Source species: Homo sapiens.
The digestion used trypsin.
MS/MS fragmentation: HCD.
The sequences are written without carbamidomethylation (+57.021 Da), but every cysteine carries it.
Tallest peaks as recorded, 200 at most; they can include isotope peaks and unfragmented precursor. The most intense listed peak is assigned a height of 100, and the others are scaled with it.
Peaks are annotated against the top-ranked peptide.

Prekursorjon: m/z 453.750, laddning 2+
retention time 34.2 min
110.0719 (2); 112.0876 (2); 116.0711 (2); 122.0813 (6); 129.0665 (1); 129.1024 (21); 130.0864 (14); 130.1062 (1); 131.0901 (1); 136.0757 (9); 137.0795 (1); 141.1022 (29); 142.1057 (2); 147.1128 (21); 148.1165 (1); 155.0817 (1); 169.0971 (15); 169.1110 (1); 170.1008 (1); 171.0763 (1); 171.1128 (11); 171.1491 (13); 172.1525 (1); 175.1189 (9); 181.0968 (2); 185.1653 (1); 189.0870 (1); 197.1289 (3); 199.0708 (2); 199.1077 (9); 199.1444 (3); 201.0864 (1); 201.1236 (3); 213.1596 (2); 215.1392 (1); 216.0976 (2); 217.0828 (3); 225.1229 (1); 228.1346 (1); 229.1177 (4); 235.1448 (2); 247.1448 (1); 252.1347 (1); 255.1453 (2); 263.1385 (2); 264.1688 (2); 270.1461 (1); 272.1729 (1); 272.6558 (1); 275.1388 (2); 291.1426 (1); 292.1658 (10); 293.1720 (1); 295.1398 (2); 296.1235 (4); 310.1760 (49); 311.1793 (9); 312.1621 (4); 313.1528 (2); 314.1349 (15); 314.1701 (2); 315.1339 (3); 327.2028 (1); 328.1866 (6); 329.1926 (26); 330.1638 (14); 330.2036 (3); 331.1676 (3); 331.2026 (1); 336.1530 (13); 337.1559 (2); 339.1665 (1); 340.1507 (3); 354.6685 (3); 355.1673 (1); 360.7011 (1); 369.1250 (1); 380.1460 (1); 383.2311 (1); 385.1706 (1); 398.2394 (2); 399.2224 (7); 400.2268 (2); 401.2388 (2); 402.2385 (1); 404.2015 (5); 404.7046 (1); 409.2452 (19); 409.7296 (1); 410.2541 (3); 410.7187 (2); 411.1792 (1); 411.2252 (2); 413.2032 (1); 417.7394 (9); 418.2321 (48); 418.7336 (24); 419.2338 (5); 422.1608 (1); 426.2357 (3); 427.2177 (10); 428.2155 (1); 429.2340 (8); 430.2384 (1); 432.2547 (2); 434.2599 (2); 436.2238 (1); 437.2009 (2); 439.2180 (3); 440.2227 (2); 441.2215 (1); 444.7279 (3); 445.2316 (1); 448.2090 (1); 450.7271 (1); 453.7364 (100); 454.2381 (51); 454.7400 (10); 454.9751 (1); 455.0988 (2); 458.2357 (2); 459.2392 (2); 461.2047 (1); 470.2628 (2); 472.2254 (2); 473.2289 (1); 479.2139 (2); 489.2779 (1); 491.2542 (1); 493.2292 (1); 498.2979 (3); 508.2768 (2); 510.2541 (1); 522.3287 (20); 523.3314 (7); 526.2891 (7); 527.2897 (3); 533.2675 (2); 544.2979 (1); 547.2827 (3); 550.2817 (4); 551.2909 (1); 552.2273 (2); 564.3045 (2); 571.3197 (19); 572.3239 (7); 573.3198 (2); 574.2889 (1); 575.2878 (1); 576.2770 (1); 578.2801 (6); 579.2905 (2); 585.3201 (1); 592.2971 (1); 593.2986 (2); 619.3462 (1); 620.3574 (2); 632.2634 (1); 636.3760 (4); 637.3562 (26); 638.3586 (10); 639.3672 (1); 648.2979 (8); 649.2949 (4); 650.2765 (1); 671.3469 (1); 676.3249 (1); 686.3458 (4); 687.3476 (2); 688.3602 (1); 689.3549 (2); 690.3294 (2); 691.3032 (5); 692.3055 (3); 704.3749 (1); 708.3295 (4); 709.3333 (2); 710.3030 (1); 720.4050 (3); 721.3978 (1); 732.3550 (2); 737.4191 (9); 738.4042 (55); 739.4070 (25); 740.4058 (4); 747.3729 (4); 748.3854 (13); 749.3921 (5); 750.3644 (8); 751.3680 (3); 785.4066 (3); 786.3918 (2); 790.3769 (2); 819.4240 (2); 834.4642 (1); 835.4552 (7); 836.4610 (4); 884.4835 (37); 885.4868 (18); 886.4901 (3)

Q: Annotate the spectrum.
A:
m/z 147.1128: y1
m/z 310.1760: y2
m/z 409.2452: y3
m/z 522.3287: y4
m/z 637.3562: y5
m/z 738.4042: y6
m/z 835.4552: y7
m/z 418.2321: y7 2+
m/z 169.0971: b2
m/z 270.1461: b3
m/z 385.1706: b4
m/z 129.1024: y1-H2O
m/z 130.0864: y1-NH3
m/z 292.1658: y2-H2O
m/z 360.7011: y6-H2O 2+
m/z 252.1347: b3-H2O
m/z 141.1022: a2
m/z 171.1128: PT-CO internal
m/z 181.0968: PT-H2O internal
m/z 185.1653: IV-CO internal
m/z 189.0870: TN[Deamidated]-CO internal
m/z 199.0708: TN[Deamidated]-H2O internal
m/z 199.1077: PT internal
m/z 201.1236: N[Deamidated]I-CO internal
m/z 213.1596: IV internal
m/z 217.0828: TN[Deamidated] internal
m/z 229.1177: N[Deamidated]I internal
m/z 235.1448: VY-CO internal
m/z 263.1385: VY internal
m/z 296.1235: PTN[Deamidated]-H2O internal
m/z 314.1349: PTN[Deamidated] internal
m/z 328.1866: N[Deamidated]IV internal
m/z 330.1638: TN[Deamidated]I internal
m/z 427.2177: PTN[Deamidated]I internal
m/z 429.2340: TN[Deamidated]IV internal
m/z 526.2891: PTN[Deamidated]IV internal
m/z 689.3549: PTN[Deamidated]IVY internal
m/z 136.0757: imm(Y)
m/z 130.1062: y1-H2O isotope
m/z 131.0901: y1-NH3 isotope
m/z 137.0795: imm(Y) isotope
m/z 142.1057: a2 isotope
m/z 148.1165: y1 isotope
m/z 170.1008: b2 isotope
m/z 293.1720: y2-H2O isotope
m/z 311.1793: y2 isotope
m/z 331.1676: TN[Deamidated]I internal isotope
m/z 418.7336: y7 2+ isotope
m/z 419.2338: y7 2+ 2nd isotope
m/z 430.2384: TN[Deamidated]IV internal isotope
m/z 523.3314: y4 isotope
m/z 527.2897: PTN[Deamidated]IV internal isotope
m/z 638.3586: y5 isotope
m/z 639.3672: y5 2nd isotope
m/z 739.4070: y6 isotope
m/z 740.4058: y6 2nd isotope
m/z 836.4610: y7 isotope

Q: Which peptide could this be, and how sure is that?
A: APTN[Deamidated]IVYK (secure, 99%)

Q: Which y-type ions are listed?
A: y1, y2, y3, y4, y5, y6 and y7.

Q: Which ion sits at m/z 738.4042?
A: Identity of m/z 738.4042: y6 - the last 6 residues (TNIVYK), charge 1+.